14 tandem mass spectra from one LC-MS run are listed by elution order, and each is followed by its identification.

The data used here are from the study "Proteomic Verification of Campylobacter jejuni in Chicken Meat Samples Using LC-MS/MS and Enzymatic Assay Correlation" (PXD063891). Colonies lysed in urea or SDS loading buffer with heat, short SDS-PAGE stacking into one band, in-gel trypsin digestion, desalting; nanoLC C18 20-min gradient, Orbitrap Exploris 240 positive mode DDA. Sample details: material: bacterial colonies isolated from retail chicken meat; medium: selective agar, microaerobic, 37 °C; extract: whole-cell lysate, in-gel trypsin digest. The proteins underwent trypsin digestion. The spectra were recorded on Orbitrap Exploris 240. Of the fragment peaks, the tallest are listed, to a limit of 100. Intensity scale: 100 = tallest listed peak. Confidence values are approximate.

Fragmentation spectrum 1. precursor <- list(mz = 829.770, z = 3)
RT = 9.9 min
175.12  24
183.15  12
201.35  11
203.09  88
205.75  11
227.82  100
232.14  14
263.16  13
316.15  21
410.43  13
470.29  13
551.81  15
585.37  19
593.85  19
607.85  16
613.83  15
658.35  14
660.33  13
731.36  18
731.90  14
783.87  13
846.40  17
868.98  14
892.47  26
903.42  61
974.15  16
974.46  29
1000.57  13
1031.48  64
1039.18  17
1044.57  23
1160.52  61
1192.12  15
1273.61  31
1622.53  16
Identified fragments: 1031.48 [y11]; 1160.52 [y12]; 903.42 [y9]; 1273.61 [y13]; 974.46 [y10]; 175.12 [y1]; 731.36 [y7]; 846.40 [y8]; 607.85 [b11(2+)]; 232.14 [y2]; 660.33 [y6]; 1000.57 [b9]
Matches: {"KVVVTKDETTIIEGAGDADEIAGR": 0.90}

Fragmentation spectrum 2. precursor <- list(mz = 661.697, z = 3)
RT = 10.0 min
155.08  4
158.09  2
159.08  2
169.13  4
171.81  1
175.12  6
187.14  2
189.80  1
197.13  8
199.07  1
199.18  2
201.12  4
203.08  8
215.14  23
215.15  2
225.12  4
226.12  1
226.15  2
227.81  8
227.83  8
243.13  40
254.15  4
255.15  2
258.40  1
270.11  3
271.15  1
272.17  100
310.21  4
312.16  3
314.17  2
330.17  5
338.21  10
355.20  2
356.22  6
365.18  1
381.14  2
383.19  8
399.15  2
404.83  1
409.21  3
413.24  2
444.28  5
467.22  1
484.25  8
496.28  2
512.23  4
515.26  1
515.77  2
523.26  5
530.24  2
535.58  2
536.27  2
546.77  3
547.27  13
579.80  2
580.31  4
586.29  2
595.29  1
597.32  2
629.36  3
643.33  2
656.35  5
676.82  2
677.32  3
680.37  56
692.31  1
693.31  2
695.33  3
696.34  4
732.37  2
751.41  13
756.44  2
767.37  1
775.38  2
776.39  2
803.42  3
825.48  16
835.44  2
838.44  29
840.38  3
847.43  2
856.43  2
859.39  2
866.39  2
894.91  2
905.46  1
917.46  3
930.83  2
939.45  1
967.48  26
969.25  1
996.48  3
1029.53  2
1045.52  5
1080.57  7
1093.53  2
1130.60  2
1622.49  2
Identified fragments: 825.48 [y8]; 523.26 [b9(2+)]; 1045.52 [b9]; 444.28 [y4]; 656.35 [b6]; 917.46 [b8]; 629.36 [y6]; 803.42 [b7]; 413.24 [y8(2+)]; 579.80 [b10(2+)]; 271.15 [b2]
Matches: {"NRIGTNFNQLPVNAPVTK": 0.90}

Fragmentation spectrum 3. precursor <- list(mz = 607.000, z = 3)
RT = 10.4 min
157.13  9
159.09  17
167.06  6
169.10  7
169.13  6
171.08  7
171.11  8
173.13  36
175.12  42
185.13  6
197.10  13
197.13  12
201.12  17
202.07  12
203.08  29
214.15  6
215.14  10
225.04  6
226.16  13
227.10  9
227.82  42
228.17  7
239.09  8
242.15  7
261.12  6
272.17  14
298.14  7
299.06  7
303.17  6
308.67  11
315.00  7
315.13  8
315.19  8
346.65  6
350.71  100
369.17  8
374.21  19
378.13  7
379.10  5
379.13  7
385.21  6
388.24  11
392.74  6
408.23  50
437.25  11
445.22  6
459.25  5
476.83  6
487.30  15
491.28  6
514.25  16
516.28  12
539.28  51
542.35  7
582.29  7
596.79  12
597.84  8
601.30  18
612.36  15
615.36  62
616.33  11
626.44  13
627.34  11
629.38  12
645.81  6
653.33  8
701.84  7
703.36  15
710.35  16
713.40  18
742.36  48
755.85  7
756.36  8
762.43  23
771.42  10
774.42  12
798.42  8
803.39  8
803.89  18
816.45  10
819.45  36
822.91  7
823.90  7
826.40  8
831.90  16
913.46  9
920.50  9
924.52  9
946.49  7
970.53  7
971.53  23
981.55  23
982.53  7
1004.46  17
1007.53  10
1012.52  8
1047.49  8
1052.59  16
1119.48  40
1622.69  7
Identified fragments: 615.36 [y6]; 175.12 [y1]; 819.45 [y8]; 762.43 [y7]; 374.21 [y3]; 713.40 [b7]; 487.30 [y4]; 1007.53 [y10]; 920.50 [y9]; 169.10 [b2]; 982.53 [b10-H2O]; 303.17 [y2]
Matches: {"APKPVYGVSTGFGALAQR": 0.99}
Probably co-isolated: AAIEEGVVAGGGSALIHAAK (3+), giving 385.21 [b4]; 514.25 [b5]; 981.55 [y11]; 1052.59 [y12]

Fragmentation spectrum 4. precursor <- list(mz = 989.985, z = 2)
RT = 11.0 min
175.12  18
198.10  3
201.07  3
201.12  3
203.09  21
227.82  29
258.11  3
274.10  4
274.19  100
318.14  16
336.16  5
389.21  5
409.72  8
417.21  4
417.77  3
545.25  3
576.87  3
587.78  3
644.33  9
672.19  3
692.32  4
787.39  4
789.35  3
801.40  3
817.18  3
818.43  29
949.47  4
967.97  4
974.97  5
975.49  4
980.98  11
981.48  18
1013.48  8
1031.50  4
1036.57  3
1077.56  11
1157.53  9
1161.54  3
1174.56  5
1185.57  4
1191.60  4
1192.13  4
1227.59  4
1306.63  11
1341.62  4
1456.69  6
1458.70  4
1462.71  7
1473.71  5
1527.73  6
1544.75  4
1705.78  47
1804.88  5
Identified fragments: 274.19 [y2]; 1705.78 [b16]; 818.43 [y6]; 981.48 [precursor-NH3(2+)]; 175.12 [y1]; 318.14 [b3-H2O]; 980.98 [precursor-H2O(2+)]; 1157.53 [y10-NH3]; 644.33 [y11(2+)]; 1013.48 [y8-NH3]; 1527.73 [y14-NH3]; 1456.69 [y13-NH3]; 1174.56 [y10]; 389.21 [y3]; 1473.71 [y13]; 336.16 [b3]; 1544.75 [y14]; 417.21 [b4-H2O]; 787.39 [b8-H2O]; 692.32 [b7]; 949.47 [b10]; 801.40 [y6-NH3]; 201.12 [internal-TV]; 1161.54 [b12]; 545.25 [internal-DSWR]; 258.11 [internal-AGE]; 587.78 [y10(2+)]
Matches: {"FSTVAGELGSPDSWRDVR": 0.99}

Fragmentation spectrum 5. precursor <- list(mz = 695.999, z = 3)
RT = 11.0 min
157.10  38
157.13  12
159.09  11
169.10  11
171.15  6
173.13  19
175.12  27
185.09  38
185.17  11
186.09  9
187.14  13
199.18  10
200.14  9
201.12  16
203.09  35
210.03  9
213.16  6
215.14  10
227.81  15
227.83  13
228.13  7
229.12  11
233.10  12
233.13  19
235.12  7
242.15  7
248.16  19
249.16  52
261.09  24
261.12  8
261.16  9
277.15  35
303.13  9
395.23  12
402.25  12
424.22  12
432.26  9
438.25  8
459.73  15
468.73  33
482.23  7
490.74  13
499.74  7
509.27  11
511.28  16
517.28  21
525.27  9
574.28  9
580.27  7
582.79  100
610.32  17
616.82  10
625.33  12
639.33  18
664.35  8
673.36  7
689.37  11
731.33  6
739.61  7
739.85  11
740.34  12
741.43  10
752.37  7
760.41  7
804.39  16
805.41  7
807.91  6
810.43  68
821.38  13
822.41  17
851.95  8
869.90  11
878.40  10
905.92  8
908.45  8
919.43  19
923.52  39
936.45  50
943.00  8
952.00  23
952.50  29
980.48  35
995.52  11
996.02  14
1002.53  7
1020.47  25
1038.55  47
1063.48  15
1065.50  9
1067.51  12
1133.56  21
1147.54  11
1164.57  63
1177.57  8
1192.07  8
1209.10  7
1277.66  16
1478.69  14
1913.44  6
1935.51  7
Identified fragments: 249.16 [a2]; 277.15 [b2]; 1063.48 [y9]; 1478.69 [y14]; 821.38 [y15(2+)]; 740.34 [y14(2+) iso1]; 424.22 [y4]; 869.90 [y16(2+)]; 739.85 [y14(2+)]; 159.09 [immonium W]; 878.40 [y7]; 261.16 [y3]; 752.37 [b7]; 580.27 [y10-NH3(2+)]; 731.33 [y14-NH3(2+)]
Matches: {"YLAPYSGSAIGQHWMYGGK": 0.90}

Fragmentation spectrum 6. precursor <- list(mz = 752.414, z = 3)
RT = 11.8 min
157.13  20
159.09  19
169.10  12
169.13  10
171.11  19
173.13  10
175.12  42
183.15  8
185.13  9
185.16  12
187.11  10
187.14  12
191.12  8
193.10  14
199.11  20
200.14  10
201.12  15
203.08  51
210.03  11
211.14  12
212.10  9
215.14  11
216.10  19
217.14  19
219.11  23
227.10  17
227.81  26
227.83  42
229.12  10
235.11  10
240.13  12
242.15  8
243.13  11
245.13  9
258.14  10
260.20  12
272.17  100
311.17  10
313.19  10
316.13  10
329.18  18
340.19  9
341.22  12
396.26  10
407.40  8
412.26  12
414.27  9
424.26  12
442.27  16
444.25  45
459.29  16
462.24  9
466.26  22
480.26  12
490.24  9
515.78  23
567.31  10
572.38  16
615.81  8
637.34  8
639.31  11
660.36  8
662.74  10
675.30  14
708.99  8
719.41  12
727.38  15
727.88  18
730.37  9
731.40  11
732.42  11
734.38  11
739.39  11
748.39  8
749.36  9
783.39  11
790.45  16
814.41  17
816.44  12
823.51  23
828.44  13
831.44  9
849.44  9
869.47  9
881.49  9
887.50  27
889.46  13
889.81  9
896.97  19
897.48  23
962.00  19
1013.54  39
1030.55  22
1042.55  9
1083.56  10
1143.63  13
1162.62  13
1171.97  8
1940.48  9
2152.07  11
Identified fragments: 272.17 [y2]; 175.12 [y1]; 1013.54 [y11]; 515.78 [b10(2+)]; 1030.55 [b10]; 1143.63 [b11]; 480.26 [b9(2+)]; 881.49 [y9-H2O]; 749.36 [b7]; 242.15 [b2]
Matches: {"LQQAGHNPLALVGGATGLIGDPR": 0.90}

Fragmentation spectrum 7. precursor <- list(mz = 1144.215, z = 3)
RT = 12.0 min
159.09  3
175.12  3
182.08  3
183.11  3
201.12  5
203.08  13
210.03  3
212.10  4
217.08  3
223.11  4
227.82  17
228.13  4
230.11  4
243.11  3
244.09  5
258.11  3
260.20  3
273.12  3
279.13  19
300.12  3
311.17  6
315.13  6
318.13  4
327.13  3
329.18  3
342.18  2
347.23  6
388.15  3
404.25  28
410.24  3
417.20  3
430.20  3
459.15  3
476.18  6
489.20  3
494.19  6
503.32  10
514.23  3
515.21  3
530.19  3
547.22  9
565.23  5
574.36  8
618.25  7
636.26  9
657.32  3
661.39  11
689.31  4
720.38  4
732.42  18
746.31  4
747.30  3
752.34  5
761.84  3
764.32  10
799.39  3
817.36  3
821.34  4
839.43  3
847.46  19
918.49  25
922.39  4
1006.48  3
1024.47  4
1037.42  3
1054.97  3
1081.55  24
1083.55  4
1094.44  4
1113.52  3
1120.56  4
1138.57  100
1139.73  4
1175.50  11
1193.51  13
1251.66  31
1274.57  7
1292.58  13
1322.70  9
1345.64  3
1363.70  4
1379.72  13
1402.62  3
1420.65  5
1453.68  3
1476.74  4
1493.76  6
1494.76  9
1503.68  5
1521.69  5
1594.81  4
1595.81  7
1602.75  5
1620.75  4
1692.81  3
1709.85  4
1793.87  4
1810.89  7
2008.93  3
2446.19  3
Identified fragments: 1138.57 [y12]; 1251.66 [y13]; 404.25 [y4]; 918.49 [y10]; 1081.55 [y11]; 847.46 [y9]; 732.42 [y8]; 1379.72 [y15]; 1292.58 [b14]; 1193.51 [b13]; 661.39 [y7]; 1175.50 [b13-H2O]; 764.32 [b8]; 503.32 [y5]; 636.26 [b7]; 1494.76 [y16 iso1]; 547.22 [b6-H2O]; 1322.70 [y14]; 574.36 [y6]; 1810.89 [y19]; 1274.57 [b14-H2O]; 1595.81 [y17 iso1]; 618.25 [b7-H2O]; 476.18 [b5-H2O]; 494.19 [b5]; 1493.76 [y16]; 315.13 [internal-GGEA]; 311.17 [internal-VQT-H2O]; 347.23 [y3]; 1420.65 [b15]; 1503.68 [b16-H2O]; 565.23 [b6]; 1602.75 [b17-H2O]; 201.12 [internal-TV]; 1521.69 [b16]; 244.09 [internal-GGE]; 1620.75 [b17]; 223.11 [a2]; 1594.81 [y17]; 1120.56 [y12-H2O]; 228.13 [internal-VQ]; 318.13 [internal-TDT]; 1709.85 [y18]; 746.31 [b8-H2O]; 212.10 [internal-QT-H2O]; 1793.87 [y19-NH3]; 230.11 [internal-QT]; 821.34 [b9]; 922.39 [b10]; 1476.74 [y16-NH3]; 1094.44 [b12]; 217.08 [internal-TD]; 258.11 [internal-GEA]; 1692.81 [y18-NH3]; 260.20 [y2]; 243.11 [internal-NGA]; 329.18 [internal-VQT]; 747.30 [b8-NH3]; 183.11 [internal-TV-H2O]; 1037.42 [b11]; 273.12 [internal-TNG]; 1402.62 [b15-H2O]; 417.20 [internal-TVTD]; 388.15 [internal-DTNG]; 300.12 [internal-TDT-H2O]
Matches: {"SYGGEAAQGTDGVVQTVTDTNGAIGYADASAVGSLK": 0.99}

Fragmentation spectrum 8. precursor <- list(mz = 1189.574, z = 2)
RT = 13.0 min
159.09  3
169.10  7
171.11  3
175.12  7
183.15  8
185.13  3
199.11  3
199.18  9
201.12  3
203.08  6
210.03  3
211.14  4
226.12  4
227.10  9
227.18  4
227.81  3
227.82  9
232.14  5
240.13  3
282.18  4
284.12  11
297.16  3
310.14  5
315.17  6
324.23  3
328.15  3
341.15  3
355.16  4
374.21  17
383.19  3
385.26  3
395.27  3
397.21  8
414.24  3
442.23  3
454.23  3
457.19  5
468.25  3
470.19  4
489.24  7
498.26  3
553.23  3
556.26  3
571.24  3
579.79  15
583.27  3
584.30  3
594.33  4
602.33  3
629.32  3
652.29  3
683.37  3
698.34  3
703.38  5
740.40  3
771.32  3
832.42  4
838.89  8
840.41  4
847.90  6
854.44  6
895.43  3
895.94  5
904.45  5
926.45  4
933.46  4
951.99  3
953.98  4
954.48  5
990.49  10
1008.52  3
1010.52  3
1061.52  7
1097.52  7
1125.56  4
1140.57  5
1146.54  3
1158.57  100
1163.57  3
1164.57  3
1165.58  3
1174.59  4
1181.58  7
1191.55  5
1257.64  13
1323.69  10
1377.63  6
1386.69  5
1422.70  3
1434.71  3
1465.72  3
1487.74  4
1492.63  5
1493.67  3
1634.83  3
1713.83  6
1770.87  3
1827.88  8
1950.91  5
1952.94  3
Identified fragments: 175.12 [y1]; 315.17 [b3]; 1377.63 [y13]; 1492.63 [y14]; 1950.91 [y18]; 1191.55 [y11]; 297.16 [b3-H2O]; 201.12 [b2]; 159.09 [immonium W]
Matches: {"VTNLPTFIDADTGWGEAMNVAR": 0.90}

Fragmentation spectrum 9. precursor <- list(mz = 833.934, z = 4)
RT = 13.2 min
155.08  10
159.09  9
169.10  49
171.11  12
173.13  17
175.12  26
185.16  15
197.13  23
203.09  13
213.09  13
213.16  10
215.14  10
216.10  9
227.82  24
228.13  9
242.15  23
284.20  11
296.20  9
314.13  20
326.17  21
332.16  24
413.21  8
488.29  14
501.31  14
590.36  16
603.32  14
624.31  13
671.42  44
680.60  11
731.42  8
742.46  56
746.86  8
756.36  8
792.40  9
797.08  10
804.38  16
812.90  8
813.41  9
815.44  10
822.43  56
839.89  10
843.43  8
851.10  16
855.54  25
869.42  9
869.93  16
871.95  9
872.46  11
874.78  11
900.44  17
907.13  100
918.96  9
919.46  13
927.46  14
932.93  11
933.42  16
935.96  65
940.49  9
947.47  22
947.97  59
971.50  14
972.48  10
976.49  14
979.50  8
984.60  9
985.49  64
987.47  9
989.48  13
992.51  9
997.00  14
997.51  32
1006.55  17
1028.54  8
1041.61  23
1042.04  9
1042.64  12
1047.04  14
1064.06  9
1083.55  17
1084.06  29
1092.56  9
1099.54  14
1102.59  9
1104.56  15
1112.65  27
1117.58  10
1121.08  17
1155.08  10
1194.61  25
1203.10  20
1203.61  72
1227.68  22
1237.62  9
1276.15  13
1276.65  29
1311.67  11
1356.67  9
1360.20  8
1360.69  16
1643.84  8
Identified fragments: 997.51 [y16(2+) iso1]; 175.12 [y1]; 242.15 [b2]; 947.47 [y15(2+)]; 1203.10 [y20(2+)]; 869.93 [y13(2+) iso1]; 997.00 [y16(2+)]; 919.46 [y14(2+) iso1]; 918.96 [y14(2+)]; 992.51 [y7]; 869.42 [y13(2+)]; 746.86 [y11-H2O(2+)]
Matches: {"IQFTPDLLPTDVVGVNLFNQETRHFEFR": 0.90}

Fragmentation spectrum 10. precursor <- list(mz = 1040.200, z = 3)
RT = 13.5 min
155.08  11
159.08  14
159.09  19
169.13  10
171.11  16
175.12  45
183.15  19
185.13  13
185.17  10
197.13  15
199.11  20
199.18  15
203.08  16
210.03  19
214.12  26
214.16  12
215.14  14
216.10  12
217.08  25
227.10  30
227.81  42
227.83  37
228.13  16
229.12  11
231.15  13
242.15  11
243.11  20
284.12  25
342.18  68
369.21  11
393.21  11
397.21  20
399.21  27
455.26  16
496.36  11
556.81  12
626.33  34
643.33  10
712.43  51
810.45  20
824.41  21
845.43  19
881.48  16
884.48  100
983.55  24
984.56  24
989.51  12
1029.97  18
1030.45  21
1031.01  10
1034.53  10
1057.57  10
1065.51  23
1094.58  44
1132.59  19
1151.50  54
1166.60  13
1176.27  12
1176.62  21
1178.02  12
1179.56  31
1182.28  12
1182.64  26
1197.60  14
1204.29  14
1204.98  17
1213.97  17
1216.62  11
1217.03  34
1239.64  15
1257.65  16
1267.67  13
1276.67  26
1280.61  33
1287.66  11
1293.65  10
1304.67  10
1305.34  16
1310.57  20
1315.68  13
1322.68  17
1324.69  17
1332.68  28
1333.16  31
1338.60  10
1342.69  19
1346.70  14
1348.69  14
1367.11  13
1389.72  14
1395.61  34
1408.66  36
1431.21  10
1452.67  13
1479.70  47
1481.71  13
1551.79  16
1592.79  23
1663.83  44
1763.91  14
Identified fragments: 342.18 [b3]; 1479.70 [y13]; 175.12 [y1]; 1663.83 [y15]; 1408.66 [y12]; 1280.61 [y11]; 1179.56 [y10]; 1332.68 [y25(2+)]; 399.21 [y3]; 214.12 [b2]; 1592.79 [y14]; 1065.51 [y9]; 845.43 [y7]; 455.26 [b4]; 242.15 [internal-AVA]; 1034.53 [precursor-NH3(3+)]; 643.33 [y5]
Matches: {"VNQIGTLTETLDAVALAQTNGYTTMISHR": 0.99}

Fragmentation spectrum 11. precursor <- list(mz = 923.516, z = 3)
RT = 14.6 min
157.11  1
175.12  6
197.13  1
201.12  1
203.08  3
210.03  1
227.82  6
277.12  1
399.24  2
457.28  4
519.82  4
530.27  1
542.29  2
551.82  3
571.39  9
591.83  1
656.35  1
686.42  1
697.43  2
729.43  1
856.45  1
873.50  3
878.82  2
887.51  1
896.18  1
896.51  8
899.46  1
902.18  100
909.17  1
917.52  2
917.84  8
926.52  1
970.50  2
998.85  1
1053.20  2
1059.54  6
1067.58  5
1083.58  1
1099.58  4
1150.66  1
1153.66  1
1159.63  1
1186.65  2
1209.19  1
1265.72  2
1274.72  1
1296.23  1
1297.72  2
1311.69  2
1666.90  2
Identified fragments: 902.18 [precursor-CH4SO(3+)]; 571.39 [y5]; 917.84 [precursor-NH3(3+)]; 175.12 [y1]; 1099.58 [b19(2+)]; 519.82 [y9-CH4SO(2+)]; 551.82 [y9(2+)]; 1311.69 [b12]; 1297.72 [b23(2+)]; 1666.90 [b15]; 399.24 [b3]; 970.50 [b9]; 917.52 [precursor-H2O(3+)]; 542.29 [b10(2+)]; 697.43 [y12-CH4SO(2+)]; 1083.58 [b10]; 656.35 [b12(2+)]; 729.43 [y12(2+)]; 591.83 [b11(2+)]; 157.11 [y1-H2O]; 686.42 [y6]; 856.45 [b8]
Matches: {"RLEGLTGENLVELLEM(ox)RLDALVLR": 0.90}

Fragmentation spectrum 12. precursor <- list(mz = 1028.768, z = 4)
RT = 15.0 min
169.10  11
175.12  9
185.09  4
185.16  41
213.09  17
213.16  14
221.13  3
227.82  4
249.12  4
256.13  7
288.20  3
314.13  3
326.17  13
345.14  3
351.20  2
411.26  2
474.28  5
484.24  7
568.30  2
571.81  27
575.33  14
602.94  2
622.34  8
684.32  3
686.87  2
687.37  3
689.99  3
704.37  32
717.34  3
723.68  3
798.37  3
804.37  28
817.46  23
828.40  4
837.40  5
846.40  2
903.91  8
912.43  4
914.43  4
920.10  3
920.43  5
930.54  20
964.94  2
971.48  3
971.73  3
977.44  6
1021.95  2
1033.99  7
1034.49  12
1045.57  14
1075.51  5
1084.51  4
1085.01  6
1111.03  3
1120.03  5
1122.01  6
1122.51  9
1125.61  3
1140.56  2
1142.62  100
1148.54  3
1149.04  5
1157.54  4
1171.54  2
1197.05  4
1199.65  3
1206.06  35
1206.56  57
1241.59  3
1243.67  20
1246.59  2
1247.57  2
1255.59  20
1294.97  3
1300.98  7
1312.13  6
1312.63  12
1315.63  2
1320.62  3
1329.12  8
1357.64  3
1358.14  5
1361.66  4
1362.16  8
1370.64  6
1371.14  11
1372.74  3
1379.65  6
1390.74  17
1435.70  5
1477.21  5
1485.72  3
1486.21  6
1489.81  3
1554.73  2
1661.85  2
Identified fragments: 1142.62 [y9]; 185.16 [a2]; 704.37 [y5]; 571.81 [y9(2+)]; 817.46 [y6]; 930.54 [y7]; 1243.67 [y10]; 1390.74 [y11]; 213.09 [internal-PD]; 575.33 [y4]; 1045.57 [y8]; 213.16 [b2]; 326.17 [internal-PDL]; 1312.63 [b24(2+) iso1]; 169.10 [internal-PA]; 175.12 [y1]; 1362.16 [b25(2+) iso1]; 622.34 [y10(2+)]; 484.24 [internal-PASLD]; 256.13 [internal-PAS]; 1486.21 [b27(2+) iso1]; 1312.13 [b24(2+)]; 474.28 [y3]; 1477.21 [b27-NH3(2+)]; 185.09 [internal-PD-CO]; 1361.66 [b25(2+)]; 249.12 [internal-FT]; 221.13 [internal-FT-CO]; 288.20 [y2]; 314.13 [internal-TPD]; 1372.74 [y11-H2O]; 687.37 [y11-H2O(2+) iso1]; 1489.81 [y12]; 1485.72 [b27(2+)]; 345.14 [internal-TAGD]; 1661.85 [y14]; 568.30 [internal-PDLIE]; 686.87 [y11-H2O(2+)]
Matches: {"LVPASLDEALDELERDHDFLTAGDVFTPDLIETWIR": 0.90}

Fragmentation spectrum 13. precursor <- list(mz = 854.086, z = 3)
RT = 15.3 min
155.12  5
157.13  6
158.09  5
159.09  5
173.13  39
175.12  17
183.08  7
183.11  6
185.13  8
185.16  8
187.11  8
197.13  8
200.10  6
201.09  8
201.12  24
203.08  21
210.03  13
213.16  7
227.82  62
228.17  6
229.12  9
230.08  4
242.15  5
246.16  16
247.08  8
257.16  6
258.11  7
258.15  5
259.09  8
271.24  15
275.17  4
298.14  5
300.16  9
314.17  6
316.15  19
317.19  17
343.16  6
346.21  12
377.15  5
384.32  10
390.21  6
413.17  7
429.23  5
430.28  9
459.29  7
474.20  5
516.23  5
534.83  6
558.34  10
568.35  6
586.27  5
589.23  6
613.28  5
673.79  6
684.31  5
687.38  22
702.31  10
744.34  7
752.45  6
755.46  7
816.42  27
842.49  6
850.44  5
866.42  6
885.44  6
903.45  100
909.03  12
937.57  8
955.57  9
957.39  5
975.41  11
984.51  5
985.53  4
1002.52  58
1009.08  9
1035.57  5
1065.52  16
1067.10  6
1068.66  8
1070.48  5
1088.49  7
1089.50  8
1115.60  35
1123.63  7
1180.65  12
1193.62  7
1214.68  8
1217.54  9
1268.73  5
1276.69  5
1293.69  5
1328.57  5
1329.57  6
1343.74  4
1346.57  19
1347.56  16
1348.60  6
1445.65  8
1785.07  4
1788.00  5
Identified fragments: 903.45 [y8]; 1002.52 [y9]; 1115.60 [y10]; 816.42 [y7]; 201.12 [internal-DI-CO]; 687.38 [y6]; 1346.57 [b12]; 316.15 [internal-VSE]; 317.19 [y3]; 175.12 [y1]; 246.16 [y2]; 975.41 [b9]; 558.34 [y5]; 702.31 [b6]; 229.12 [internal-DI]; 430.28 [y4]; 1217.54 [b11]; 247.08 [b2]; 185.13 [internal-IA]; 1445.65 [b13]; 185.16 [internal-VL-CO]; 259.09 [internal-EE]; 187.11 [internal-VS]; 1089.50 [b10 iso1]; 1214.68 [y11]; 213.16 [internal-VL]; 1088.49 [b10]; 258.11 [internal-EQ]; 157.13 [internal-IA-CO]; 343.16 [internal-DIN]; 589.23 [b5]; 885.44 [y8-H2O]; 1329.57 [b12-H2O iso1]; 429.23 [internal-LVSE]; 158.09 [y1-NH3]; 984.51 [y9-H2O]; 242.15 [internal-QI]; 298.14 [internal-VSE-H2O]; 474.20 [b4]; 684.31 [b6-H2O]; 1070.48 [b10-H2O]; 957.39 [b9-H2O]; 1328.57 [b12-H2O]; 230.08 [internal-ND]
Matches: {"MDINDLGTDIEEVLVSEEQIAAR": 0.99}

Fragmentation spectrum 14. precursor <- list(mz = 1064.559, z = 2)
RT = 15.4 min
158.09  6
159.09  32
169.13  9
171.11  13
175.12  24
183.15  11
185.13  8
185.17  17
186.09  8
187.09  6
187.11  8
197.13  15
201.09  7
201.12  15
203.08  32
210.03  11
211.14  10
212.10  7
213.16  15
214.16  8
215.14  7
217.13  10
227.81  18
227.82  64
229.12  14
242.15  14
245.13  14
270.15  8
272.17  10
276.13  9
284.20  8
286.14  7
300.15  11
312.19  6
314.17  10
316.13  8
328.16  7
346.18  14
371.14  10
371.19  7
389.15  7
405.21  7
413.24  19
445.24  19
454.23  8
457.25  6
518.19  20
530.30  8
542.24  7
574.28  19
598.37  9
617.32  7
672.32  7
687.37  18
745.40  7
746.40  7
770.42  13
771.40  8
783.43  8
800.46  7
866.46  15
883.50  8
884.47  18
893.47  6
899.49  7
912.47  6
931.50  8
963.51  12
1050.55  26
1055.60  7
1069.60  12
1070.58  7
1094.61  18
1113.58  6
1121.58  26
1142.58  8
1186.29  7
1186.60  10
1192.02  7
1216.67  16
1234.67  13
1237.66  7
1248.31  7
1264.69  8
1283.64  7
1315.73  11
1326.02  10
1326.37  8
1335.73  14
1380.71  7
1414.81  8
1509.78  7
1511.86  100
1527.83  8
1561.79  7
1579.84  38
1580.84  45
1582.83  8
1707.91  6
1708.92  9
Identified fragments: 1511.86 [y15]; 159.09 [immonium W]; 175.12 [y1]; 518.19 [b4]; 1216.67 [y12]; 866.46 [y9-NH3]; 770.42 [y8]; 1069.60 [y11]; 1315.73 [y13]; 371.14 [b3-H2O]; 272.17 [y2]; 598.37 [y6]; 1414.81 [y14]; 530.30 [internal-PVVFS]; 883.50 [y9]; 389.15 [b3]; 286.14 [internal-LGD]; 158.09 [y1-NH3]
Matches: {"DSWEVPVVFSVLGDLGGVPR": 0.99}